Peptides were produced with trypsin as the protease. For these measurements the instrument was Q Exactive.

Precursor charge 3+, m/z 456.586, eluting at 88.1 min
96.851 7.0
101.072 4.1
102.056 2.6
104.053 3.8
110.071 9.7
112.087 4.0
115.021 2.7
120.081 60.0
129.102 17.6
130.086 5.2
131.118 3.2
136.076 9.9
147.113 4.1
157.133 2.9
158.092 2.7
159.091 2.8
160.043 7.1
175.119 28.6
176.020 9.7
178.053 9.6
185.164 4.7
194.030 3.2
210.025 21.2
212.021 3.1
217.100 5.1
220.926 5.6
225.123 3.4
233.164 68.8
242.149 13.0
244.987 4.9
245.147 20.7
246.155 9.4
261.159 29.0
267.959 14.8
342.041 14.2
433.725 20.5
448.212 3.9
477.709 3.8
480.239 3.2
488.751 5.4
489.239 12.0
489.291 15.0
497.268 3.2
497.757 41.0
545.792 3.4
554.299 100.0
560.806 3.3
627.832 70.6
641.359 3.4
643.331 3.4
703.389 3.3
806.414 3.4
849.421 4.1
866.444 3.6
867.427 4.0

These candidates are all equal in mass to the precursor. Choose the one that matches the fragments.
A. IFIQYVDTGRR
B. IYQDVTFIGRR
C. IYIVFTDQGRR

A, which is IFIQYVDTGRR.

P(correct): 99%
Peak annotations:
101.07: immonium Q
112.09: immonium R-NH3
120.08: immonium F
136.08: immonium Y
158.09: y1-NH3
175.12: y1
233.16: a2
242.15: IQ internal
245.15: y4^2+
261.16: b2
433.73: y7^2+
488.75: y8-H2O^2+
489.24: y8-NH3^2+
489.29: y4
497.76: y8^2+
545.79: y9-NH3^2+
554.30: y9^2+
627.83: y10^2+
703.39: y6
849.42: y7-NH3
866.44: y7